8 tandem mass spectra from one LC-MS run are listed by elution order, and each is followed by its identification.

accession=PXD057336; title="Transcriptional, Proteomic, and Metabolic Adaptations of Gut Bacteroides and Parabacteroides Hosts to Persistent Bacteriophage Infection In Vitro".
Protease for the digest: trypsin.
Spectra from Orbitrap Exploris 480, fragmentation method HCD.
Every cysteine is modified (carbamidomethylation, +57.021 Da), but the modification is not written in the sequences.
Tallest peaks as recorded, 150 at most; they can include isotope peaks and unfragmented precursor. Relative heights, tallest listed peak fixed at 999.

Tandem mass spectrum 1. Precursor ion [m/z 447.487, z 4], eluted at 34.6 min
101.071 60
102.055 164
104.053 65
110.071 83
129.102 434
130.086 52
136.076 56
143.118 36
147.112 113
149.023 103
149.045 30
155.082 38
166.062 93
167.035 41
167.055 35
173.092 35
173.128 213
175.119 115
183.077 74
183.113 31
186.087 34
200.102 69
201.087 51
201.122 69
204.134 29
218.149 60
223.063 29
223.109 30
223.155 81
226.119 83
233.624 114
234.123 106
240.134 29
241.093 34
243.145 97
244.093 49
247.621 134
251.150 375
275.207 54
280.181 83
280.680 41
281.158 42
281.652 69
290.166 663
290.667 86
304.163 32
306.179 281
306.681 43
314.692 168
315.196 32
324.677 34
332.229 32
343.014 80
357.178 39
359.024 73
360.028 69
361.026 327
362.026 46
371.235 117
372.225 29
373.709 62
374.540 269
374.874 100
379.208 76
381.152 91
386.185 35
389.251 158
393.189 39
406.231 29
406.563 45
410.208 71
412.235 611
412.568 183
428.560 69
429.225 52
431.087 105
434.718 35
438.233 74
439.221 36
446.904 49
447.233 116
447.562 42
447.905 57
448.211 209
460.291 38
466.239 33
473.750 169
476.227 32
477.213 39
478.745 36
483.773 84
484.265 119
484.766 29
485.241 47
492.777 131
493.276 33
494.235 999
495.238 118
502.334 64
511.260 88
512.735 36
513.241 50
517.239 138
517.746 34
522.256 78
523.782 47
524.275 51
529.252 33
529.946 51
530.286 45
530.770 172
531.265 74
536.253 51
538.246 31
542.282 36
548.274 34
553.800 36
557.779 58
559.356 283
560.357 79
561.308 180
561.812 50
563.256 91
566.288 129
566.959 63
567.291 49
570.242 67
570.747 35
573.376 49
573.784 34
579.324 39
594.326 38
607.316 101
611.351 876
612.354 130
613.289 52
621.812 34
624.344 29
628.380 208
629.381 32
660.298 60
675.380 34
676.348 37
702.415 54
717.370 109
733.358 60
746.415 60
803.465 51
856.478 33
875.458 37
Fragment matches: 147.11: y1, 204.13: y2, 332.23: y3, 460.29: y4, 573.38: y5, 702.42: y6, 803.47: y7, 523.78: y9^2, 529.95: y14^3, 200.10: b2, 129.10: y1-H2O, 130.09: y1-NH3, 183.08: b2-NH3, 101.07: immonium Q, 102.06: immonium E
Best candidate: AQNGKEINETELQKGK [fairly high]
Observed mass: 1785.919 Da

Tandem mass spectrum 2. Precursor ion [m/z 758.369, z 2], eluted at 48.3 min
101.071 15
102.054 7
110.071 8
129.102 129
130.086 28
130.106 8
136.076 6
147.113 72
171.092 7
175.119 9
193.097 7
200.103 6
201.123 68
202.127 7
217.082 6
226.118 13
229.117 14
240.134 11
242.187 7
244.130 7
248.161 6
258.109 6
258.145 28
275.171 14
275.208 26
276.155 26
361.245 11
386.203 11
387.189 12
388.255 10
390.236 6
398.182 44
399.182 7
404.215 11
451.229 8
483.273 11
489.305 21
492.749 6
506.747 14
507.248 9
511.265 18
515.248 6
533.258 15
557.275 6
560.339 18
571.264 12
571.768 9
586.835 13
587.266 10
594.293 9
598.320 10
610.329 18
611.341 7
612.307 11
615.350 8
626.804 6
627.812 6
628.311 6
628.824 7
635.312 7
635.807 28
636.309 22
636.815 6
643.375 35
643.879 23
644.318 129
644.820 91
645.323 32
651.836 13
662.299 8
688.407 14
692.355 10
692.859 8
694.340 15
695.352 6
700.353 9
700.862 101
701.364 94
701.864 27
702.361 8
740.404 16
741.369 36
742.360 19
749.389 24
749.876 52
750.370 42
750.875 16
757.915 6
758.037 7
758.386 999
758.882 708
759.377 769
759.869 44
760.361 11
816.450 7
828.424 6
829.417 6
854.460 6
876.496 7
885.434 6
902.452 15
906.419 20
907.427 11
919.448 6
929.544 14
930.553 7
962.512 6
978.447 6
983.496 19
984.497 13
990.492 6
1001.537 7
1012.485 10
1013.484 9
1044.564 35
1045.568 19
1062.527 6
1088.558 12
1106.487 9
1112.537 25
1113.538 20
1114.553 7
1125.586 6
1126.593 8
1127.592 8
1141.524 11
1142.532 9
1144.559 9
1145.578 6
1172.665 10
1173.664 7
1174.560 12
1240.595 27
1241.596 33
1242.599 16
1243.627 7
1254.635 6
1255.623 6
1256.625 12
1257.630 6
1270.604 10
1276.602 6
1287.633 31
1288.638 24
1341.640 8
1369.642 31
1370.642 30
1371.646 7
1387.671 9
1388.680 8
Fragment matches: 147.11: y1, 276.16: y2, 404.22: y3, 533.26: y4, 662.30: y5, 906.42: y7, 1062.53: y8, 1287.63: y10, 644.32: y10^2, 700.86: y11^2, 229.12: b2, 610.33: b5, 854.46: b7, 983.50: b8, 1112.54: b9, 1240.60: b10, 1369.64: b11, 129.10: y1-H2O, 130.09: y1-NH3, 258.15: y2-H2O, 386.20: y3-H2O, 387.19: y3-NH3, 515.25: y4-H2O, 1270.60: y10-NH3, 635.31: y10-H2O^2, 635.81: y10-NH3^2, 692.36: y11-NH3^2, 201.12: a2, 1341.64: a11, 226.12: int. PQ, 258.11: int. EQ, 101.07: immonium Q, 102.05: immonium E, 130.11: y1-H2O iso1, 202.13: a2 iso1, 636.31: y10-NH3^2 iso1, 636.82: y10-NH3^2 iso2, 644.82: y10^2 iso1, 645.32: y10^2 iso2, 692.86: y11-NH3^2 iso1, 701.36: y11^2 iso1, 701.86: y11^2 iso2, 702.36: y11^2 iso3, 907.43: y7 iso1, 984.50: b8 iso1, 1113.54: b9 iso1, 1241.60: b10 iso1, 1242.60: b10 iso2, 1288.64: y10 iso1, 1370.64: b11 iso1, 1371.65: b11 iso2
Best candidate: DLPQRPFEEQEK [fairly high]
Observed mass: 1514.723 Da

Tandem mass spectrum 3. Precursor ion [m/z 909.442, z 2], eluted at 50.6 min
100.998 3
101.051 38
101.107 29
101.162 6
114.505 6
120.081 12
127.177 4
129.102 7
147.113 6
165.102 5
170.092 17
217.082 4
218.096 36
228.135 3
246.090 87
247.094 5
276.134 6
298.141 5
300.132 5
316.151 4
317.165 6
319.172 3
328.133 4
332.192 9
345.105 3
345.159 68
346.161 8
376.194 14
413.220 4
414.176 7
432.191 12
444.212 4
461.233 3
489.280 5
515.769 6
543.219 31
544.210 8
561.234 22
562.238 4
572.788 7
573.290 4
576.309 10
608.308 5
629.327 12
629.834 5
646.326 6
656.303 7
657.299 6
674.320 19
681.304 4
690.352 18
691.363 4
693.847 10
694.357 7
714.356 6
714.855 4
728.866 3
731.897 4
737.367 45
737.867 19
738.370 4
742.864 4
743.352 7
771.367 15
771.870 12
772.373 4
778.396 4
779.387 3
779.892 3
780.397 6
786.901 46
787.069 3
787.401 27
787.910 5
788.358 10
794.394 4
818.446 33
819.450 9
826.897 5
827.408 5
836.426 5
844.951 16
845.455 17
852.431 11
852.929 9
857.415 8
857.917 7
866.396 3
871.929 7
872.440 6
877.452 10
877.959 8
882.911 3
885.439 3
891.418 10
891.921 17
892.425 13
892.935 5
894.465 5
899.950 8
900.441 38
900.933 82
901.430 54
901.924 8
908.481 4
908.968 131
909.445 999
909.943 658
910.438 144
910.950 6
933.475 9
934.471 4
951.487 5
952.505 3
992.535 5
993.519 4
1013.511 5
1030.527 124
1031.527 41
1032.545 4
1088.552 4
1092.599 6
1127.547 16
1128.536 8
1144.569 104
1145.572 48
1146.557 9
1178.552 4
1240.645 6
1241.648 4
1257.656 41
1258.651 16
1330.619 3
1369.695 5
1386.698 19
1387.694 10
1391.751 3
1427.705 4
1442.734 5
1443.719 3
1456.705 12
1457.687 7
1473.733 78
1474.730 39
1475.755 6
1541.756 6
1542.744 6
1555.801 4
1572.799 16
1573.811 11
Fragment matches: 319.17: y3, 376.19: y4, 489.28: y5, 576.31: y6, 690.35: y7, 818.45: y8, 933.48: y9, 1030.53: y10, 515.77: y10^2, 1144.57: y11, 572.79: y11^2, 1257.66: y12, 629.33: y12^2, 1386.70: y13, 693.85: y13^2, 1473.73: y14, 737.37: y14^2, 1572.80: y15, 786.90: y15^2, 246.09: b2, 345.16: b3, 432.19: b4, 561.23: b5, 674.32: b6, 788.36: b7, 1128.54: b10, 871.93: b16^2, 1127.55: y11-NH3, 1456.71: y14-NH3, 778.40: y15-NH3^2, 328.13: b3-NH3, 543.22: b5-H2O, 544.21: b5-NH3, 656.30: b6-H2O, 218.10: a2, 317.17: a3, 646.33: a6, 900.44: prec-H2O^2, 900.93: prec-NH3^2, 909.45: prec^2, 217.08: int. SE, 228.14: int. IN, 298.14: int. VSE-H2O, 316.15: int. VSE, 444.21: int. SEIN, 101.11: immonium K, 247.09: b2 iso1, 346.16: b3 iso1, 562.24: b5 iso1, 573.29: y11^2 iso1, 629.83: y12^2 iso1, 737.87: y14^2 iso1, 738.37: y14^2 iso2, 787.40: y15^2 iso1, 787.91: y15^2 iso2, 819.45: y8 iso1, 901.43: prec-NH3^2 iso1, 901.92: prec-NH3^2 iso2, 909.94: prec^2 iso1, 910.44: prec^2 iso2, 934.47: y9 iso1, 1031.53: y10 iso1, 1145.57: y11 iso1, 1258.65: y12 iso1, 1387.69: y13 iso1, 1474.73: y14 iso1, 1573.81: y15 iso1
Best candidate: NMVSEINPDKNSLGSRG [high]
Observed mass: 1816.869 Da

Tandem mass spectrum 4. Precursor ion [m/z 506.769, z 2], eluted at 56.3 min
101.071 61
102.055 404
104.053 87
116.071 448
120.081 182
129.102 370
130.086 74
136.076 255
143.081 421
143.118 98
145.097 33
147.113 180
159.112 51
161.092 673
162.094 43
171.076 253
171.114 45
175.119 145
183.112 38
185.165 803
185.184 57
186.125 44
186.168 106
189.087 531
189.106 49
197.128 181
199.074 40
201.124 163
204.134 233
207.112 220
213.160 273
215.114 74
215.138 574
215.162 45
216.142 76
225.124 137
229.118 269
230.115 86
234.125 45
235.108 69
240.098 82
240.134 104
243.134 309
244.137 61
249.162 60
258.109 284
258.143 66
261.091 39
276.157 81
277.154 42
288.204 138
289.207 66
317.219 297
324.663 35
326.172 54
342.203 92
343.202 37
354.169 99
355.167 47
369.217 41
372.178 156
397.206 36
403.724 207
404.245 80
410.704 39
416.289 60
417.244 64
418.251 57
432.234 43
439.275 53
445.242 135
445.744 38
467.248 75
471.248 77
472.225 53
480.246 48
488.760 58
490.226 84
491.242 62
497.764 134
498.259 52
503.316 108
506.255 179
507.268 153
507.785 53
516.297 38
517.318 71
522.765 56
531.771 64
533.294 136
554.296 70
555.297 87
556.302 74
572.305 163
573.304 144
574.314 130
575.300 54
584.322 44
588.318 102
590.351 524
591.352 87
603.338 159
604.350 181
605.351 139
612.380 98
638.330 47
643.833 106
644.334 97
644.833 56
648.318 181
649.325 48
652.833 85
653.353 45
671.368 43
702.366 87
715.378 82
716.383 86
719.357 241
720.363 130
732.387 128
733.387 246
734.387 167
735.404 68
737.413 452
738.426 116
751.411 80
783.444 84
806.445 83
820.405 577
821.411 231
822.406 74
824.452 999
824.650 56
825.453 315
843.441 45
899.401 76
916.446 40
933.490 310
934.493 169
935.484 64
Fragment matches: 147.11: y1, 204.13: y2, 317.22: y3, 416.29: y4, 503.32: y5, 590.35: y6, 737.41: y7, 369.22: y7^2, 824.45: y8, 189.09: b2, 129.10: y1-H2O, 130.09: y1-NH3, 186.13: y2-H2O, 806.45: y8-H2O, 403.72: y8-H2O^2, 171.08: b2-H2O, 258.11: b3-H2O, 161.09: a2, 497.76: prec-H2O^2, 498.26: prec-NH3^2, 120.08: immonium F, 162.09: a2 iso1, 591.35: y6 iso1, 825.45: y8 iso1
Best candidate: STSFSSVLGK [high]
Observed mass: 1011.523 Da
Looks chimeric with: IVELELTADEKEK (3+), giving 213.16: b2, 276.16: y2, 342.20: b3, 533.29: y4, 648.32: y5, 719.36: y6, 820.41: y7, 933.49: y8

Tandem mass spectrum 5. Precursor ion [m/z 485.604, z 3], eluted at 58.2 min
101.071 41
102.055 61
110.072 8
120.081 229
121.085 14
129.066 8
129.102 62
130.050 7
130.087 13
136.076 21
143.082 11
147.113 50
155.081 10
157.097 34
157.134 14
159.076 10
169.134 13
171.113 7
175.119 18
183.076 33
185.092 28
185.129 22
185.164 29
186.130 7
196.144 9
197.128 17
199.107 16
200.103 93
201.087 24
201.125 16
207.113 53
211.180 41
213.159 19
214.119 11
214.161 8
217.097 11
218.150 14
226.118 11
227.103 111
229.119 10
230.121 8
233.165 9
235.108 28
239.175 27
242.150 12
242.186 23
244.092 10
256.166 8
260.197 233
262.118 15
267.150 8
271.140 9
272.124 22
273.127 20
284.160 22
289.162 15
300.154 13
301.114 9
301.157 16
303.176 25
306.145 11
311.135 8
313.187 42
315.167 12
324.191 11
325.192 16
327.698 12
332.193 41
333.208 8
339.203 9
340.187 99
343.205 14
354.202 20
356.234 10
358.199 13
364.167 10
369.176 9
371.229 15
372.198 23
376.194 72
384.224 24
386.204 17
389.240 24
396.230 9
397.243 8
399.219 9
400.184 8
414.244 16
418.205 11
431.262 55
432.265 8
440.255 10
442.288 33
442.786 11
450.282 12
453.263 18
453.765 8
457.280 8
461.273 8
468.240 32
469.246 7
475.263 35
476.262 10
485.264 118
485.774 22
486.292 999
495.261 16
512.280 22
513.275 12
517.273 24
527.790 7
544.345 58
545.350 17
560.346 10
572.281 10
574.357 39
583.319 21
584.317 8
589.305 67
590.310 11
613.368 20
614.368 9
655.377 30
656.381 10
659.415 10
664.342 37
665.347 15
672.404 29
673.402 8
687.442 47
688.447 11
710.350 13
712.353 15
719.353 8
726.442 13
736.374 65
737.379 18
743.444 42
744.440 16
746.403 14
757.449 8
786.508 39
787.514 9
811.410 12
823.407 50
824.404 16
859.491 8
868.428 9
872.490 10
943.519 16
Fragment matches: 147.11: y1, 218.15: y2, 332.19: y3, 431.26: y4, 544.35: y5, 672.40: y6, 743.44: y7, 872.49: y8, 943.52: y9, 200.10: b2, 313.19: b3, 384.22: b4, 512.28: b5, 583.32: b6, 129.10: y1-H2O, 130.09: y1-NH3, 201.13: y2-NH3, 315.17: y3-NH3, 655.38: y6-NH3, 183.08: b2-NH3, 495.26: b5-NH3, 271.14: int. AQA, 272.12: int. AEA, 400.18: int. AQAE, 101.07: immonium Q, 102.06: immonium E, 432.27: y4 iso1, 545.35: y5 iso1, 584.32: b6 iso1, 656.38: y6-NH3 iso1, 673.40: y6 iso1, 744.44: y7 iso1
Best candidate: AQLAQAEAQLVNAK [high]
Observed mass: 1453.790 Da
Looks chimeric with: TGFFVDQR (2+), giving 159.08: b2, 175.12: y1, 303.18: y2, 306.15: b3, 418.21: y3, 517.27: y4, 664.34: y5, 811.41: y6, 868.43: y7

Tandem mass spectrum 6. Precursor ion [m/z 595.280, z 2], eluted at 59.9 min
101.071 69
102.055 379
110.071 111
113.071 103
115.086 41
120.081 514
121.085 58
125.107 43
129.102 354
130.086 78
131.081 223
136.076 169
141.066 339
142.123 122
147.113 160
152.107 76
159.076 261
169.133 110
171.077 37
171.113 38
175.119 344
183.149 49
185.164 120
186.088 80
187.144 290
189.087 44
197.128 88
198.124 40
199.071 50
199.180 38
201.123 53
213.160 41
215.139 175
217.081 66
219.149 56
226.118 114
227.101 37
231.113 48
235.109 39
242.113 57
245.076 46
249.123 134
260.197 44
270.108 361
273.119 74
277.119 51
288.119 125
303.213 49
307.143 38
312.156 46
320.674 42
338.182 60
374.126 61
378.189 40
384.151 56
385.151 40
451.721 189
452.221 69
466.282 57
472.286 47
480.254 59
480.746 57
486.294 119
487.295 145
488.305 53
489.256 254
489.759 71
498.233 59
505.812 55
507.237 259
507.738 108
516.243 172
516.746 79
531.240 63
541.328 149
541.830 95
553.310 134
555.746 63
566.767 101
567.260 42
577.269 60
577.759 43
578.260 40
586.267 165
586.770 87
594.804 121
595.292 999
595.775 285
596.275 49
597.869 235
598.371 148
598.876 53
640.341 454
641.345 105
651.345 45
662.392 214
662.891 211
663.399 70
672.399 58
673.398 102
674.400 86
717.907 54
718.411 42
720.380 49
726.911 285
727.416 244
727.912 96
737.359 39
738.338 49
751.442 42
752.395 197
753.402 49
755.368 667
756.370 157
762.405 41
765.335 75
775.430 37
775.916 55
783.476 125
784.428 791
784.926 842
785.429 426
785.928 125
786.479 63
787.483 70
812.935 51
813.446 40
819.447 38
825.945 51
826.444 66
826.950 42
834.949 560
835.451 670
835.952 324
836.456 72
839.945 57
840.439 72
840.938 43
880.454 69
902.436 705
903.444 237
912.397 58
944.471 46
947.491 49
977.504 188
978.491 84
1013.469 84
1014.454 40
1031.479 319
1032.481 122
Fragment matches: 147.11: y1, 303.21: y2, 466.28: y3, 902.44: y7, 451.72: y7^2, 1031.48: y8, 516.24: y8^2, 159.08: b2, 288.12: b3, 129.10: y1-H2O, 130.09: y1-NH3, 1013.47: y8-H2O, 1014.45: y8-NH3, 507.24: y8-H2O^2, 141.07: b2-H2O, 270.11: b3-H2O, 131.08: a2, 586.27: prec-H2O^2, 102.06: immonium E, 136.08: immonium Y, 452.22: y7^2 iso1, 507.74: y8-H2O^2 iso1, 516.75: y8^2 iso1, 586.77: prec-H2O^2 iso1, 903.44: y7 iso1, 1032.48: y8 iso1
Best candidate: SAESEGYYRK [high]
Observed mass: 1188.545 Da

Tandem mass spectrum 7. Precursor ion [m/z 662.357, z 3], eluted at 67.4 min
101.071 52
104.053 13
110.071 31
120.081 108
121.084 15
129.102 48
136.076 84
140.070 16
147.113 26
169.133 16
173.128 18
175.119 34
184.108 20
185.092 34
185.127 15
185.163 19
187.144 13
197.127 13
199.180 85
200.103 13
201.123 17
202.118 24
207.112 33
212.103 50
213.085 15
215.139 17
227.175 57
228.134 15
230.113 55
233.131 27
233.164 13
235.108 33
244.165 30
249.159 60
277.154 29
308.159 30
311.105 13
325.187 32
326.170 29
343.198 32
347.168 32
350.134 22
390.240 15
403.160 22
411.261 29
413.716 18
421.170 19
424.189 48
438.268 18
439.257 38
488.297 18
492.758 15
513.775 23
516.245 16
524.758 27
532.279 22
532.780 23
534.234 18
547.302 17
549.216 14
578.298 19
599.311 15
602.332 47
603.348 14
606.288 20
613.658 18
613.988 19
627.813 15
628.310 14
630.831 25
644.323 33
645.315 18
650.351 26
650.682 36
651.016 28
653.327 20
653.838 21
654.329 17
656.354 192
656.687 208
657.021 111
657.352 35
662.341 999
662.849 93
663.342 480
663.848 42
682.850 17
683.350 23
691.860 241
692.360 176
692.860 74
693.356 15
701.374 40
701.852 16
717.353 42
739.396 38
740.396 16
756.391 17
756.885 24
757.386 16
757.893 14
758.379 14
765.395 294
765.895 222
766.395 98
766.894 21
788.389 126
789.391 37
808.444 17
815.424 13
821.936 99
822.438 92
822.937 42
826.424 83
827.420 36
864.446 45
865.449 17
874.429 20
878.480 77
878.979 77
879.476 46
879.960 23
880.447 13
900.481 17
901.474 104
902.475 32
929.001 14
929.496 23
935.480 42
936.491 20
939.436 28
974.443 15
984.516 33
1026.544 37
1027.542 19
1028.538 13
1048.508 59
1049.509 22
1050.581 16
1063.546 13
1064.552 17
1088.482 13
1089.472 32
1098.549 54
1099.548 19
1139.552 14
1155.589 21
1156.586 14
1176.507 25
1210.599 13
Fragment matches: 147.11: y1, 488.30: y4, 602.33: y5, 739.40: y6, 826.42: y7, 413.72: y7^2, 1026.54: y9, 513.78: y9^2, 1155.59: y10, 578.30: y10^2, 691.86: y13^2, 765.40: y14^2, 821.94: y15^2, 878.48: y16^2, 929.00: y17^2, 230.11: b2, 343.20: b3, 603.35: b5, 129.10: y1-H2O, 682.85: y13-H2O^2, 756.39: y14-H2O^2, 756.89: y14-NH3^2, 212.10: b2-H2O, 213.09: b2-NH3, 325.19: b3-H2O, 326.17: b3-NH3, 438.27: b4-H2O, 439.26: b4-NH3, 101.07: a1, 202.12: a2, 656.35: prec-H2O^3, 173.13: int. SI-CO, 187.14: int. TL-CO, 197.13: int. TL-H2O, 199.18: int. LL-CO, 201.12: int. SI, 215.14: int. TL, 227.18: int. LL, 228.13: int. GGL, 110.07: immonium H, 120.08: immonium F, 121.08: immonium F iso1, 656.69: prec-H2O^3 iso1, 657.02: prec-H2O^3 iso2, 657.35: prec-H2O^3 iso3, 683.35: y13-H2O^2 iso1, 692.36: y13^2 iso1, 692.86: y13^2 iso2, 693.36: y13^2 iso3, 740.40: y6 iso1, 757.39: y14-NH3^2 iso1, 757.89: y14-NH3^2 iso2, 765.90: y14^2 iso1, 766.40: y14^2 iso2, 766.89: y14^2 iso3, 822.44: y15^2 iso1, 822.94: y15^2 iso2, 827.42: y7 iso1, 878.98: y16^2 iso1, 879.48: y16^2 iso2, 929.50: y17^2 iso1, 1027.54: y9 iso1, 1028.54: y9 iso2, 1156.59: y10 iso1
Best candidate: QTLLFGGLESISHNANRK [high]
Observed mass: 1984.049 Da
Looks chimeric with: LYM(+15.99)IADNDVVR (2+), giving 175.12: y1, 277.15: b2, 424.19: b3, 717.35: y6, 788.39: y7, 901.47: y8, 1048.51: y9

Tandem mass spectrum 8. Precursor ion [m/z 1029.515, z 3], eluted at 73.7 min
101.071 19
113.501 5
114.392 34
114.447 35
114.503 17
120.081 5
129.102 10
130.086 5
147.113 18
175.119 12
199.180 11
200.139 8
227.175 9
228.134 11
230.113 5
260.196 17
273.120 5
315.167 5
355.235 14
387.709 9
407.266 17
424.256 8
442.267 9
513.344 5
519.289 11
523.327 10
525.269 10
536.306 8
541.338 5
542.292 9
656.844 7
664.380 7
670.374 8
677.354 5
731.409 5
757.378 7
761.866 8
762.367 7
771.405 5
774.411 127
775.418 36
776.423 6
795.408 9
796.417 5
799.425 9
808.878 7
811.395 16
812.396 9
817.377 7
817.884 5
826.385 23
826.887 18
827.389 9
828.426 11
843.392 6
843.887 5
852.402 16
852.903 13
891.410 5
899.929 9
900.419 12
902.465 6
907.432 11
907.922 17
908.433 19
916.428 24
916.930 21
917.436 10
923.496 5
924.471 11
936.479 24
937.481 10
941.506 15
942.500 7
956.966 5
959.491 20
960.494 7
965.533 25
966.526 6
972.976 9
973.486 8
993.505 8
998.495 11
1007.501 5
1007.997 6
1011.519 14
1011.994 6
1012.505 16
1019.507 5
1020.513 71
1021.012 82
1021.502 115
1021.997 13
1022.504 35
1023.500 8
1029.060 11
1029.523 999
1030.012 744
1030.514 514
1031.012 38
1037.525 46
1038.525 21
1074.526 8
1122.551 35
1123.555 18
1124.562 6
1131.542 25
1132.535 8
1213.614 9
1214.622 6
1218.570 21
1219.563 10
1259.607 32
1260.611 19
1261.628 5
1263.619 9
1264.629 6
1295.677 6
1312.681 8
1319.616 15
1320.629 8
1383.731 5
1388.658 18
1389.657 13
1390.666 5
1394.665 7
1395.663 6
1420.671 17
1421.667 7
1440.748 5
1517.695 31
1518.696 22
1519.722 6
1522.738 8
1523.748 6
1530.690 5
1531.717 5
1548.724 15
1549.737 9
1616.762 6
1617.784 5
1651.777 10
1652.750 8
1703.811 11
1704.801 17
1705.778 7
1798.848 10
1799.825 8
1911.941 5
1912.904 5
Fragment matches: 175.12: y1, 519.29: y5, 677.35: y7, 774.41: y8, 387.71: y8^2, 902.47: y9, 959.49: y10, 1703.81: y18, 228.13: b2, 315.17: b3, 542.29: b5, 757.38: b7, 828.43: b8, 941.51: b9, 1213.61: b12, 1312.68: b13, 1383.73: b14, 1440.75: b15, 1530.69: y16-NH3, 1021.50: y22-NH3^2, 525.27: b5-NH3, 811.40: b8-NH3, 923.50: b9-H2O, 924.47: b9-NH3, 1011.52: b10-NH3, 1295.68: b13-NH3, 101.07: a1, 200.14: a2, 1029.52: prec^3, 273.12: int. SGQ, 775.42: y8 iso1, 776.42: y8 iso2, 812.40: b8-NH3 iso1, 960.49: y10 iso1, 1022.00: y22-NH3^2 iso1, 1214.62: b12 iso1, 1704.80: y18 iso1
Best candidate: QVSNITNALSGQVAGVQTTSGNGQPGTGSTVR [fairly high]
Observed mass: 3085.523 Da
Looks chimeric with: LLQSVEEHTPEMQEFIK (2+), giving 147.11: y1, 227.18: b2, 260.20: y2, 355.24: b3, 407.27: y3, 442.27: b4, 536.31: y4, 541.34: b5, 670.37: b6, 795.41: y6, 799.43: b7, 936.48: b8, 1037.53: b9, 1122.55: y9, 1259.61: y10, 1263.62: b11, 1388.66: y11, 1394.67: b12, 1517.70: y12, 1616.76: y13